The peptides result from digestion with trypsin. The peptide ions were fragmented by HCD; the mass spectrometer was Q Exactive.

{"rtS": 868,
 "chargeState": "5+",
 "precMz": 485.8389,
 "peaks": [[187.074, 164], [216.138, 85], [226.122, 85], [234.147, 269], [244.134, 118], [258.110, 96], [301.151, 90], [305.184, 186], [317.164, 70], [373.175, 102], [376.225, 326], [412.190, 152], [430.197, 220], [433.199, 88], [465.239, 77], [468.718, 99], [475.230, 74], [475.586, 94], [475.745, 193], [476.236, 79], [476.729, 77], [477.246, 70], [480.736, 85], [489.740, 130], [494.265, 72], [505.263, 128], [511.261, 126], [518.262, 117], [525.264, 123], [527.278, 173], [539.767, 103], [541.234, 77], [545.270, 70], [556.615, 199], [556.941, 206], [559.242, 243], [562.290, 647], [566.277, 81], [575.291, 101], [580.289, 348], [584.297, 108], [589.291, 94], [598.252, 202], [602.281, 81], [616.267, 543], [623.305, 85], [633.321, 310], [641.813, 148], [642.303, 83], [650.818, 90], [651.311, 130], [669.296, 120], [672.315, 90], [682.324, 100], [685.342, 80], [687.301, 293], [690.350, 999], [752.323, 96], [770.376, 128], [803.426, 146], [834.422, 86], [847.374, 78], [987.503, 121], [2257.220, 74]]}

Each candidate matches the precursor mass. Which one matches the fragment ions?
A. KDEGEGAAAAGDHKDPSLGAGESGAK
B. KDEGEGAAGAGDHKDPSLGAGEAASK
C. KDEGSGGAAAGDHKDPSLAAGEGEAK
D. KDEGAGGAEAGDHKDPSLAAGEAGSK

Option B. b and y ion matches: 8 for A, 20 for B, 2 for C and 11 for D.

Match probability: 99%
Assigned peaks:
m/z 690.350: y8
m/z 562.290: y6
m/z 616.267: b6
m/z 580.289: y19+++
m/z 376.225: y4
m/z 633.321: y7
m/z 687.301: b7
m/z 234.147: y2
m/z 559.242: b5
m/z 430.197: b4
m/z 598.252: b13++
m/z 556.615: y18+++
m/z 305.184: y3
m/z 187.074: int EG
m/z 412.190: b4-H2O
m/z 803.426: y9
m/z 505.263: y5
m/z 770.376: y16++
m/z 987.503: y11
m/z 669.296: b7-H2O
m/z 244.134: b2
m/z 373.175: b3
m/z 258.110: int EGA
m/z 834.422: y18++
m/z 226.122: b2-H2O
m/z 216.138: a2
m/z 541.234: b5-H2O
m/z 494.265: y11++
m/z 317.164: y7++
m/z 545.270: y6-NH3